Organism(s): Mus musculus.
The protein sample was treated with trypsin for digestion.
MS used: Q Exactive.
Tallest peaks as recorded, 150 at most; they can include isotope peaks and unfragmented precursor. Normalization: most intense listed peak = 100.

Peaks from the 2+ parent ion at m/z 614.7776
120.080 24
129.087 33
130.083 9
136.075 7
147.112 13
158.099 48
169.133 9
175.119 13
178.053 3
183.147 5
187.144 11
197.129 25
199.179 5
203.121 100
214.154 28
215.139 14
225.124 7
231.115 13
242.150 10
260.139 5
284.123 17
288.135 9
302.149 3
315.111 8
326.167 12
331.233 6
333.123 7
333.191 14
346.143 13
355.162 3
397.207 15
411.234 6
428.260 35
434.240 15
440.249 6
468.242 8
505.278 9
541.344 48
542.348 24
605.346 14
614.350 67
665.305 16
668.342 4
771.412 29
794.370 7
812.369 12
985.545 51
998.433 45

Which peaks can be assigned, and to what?
147.112	y1 +K
333.191	y2 +W
434.240	y3 +T
505.278	y4 +A
665.305	y5 +C[Carbamidomethyl]
812.369	y6 +F
998.433	y8 +DA
231.115	b2 +MV
346.143	b3 +D
794.370	y6-H2O
203.121	a2
315.111	int. C[Carbamidomethyl]AT-H2O
333.123	int. C[Carbamidomethyl]AT
120.080	immonium F

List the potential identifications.
MVDAFC[Carbamidomethyl]ATWK (99%)

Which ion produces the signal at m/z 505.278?
Peak m/z 505.278 -> y4: the last 4 residues (ATWK), charge 1+.

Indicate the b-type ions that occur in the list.
b2 and b3.